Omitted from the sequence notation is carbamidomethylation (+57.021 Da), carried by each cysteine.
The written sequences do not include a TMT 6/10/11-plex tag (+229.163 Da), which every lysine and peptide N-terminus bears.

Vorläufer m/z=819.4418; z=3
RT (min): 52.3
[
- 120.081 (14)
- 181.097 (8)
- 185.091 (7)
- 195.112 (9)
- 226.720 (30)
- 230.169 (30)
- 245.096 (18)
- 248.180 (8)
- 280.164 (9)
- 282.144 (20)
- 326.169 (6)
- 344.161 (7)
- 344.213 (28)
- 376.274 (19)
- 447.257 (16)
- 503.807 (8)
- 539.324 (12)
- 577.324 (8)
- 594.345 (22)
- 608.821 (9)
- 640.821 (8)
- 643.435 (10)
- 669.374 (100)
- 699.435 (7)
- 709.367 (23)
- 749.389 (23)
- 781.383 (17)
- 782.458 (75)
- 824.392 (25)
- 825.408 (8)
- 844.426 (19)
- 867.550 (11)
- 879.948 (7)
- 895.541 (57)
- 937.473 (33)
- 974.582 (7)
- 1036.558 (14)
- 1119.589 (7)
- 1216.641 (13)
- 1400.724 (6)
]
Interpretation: NPLDLLPPSPM(ox)VLDDW(diox)K (confidence 90%)
Precursor error: -1.6 ppm
Matched intensity: 80%
Cleavages seen: 11 of 16
Peaks accounted for:
int(PS): 185.091
int(PP): 195.112
whole tag: 230.169
int(PM(ox)): 245.096
int(PPS): 282.144
int(PLD): 326.169
int(PM(ox)V): 344.161
b1: 344.213
y1: 376.274
y2-NH3: 577.324
y2: 594.345
y8-CH4SO^2+: 608.821
y8^2+: 640.821
b4: 669.374
y3: 709.367
y11-CH4SO^2+: 749.389
y11^2+: 781.383
b5: 782.458
y4: 824.392
y4 isotope: 825.408
a6: 867.550
b6: 895.541
y5: 937.473
b7-H2O: 974.582
y6: 1036.558
y7-CH4SO: 1119.589
y8-CH4SO: 1216.641
y10-CH4SO: 1400.724

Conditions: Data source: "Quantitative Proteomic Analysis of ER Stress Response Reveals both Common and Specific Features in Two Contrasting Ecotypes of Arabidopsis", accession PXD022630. Sample source (organism): Arabidopsis thaliana. Recorded for this sample: material: whole seedlings. Protein digestion was performed with trypsin. Precursors were fragmented using HCD; instrument: Q Exactive.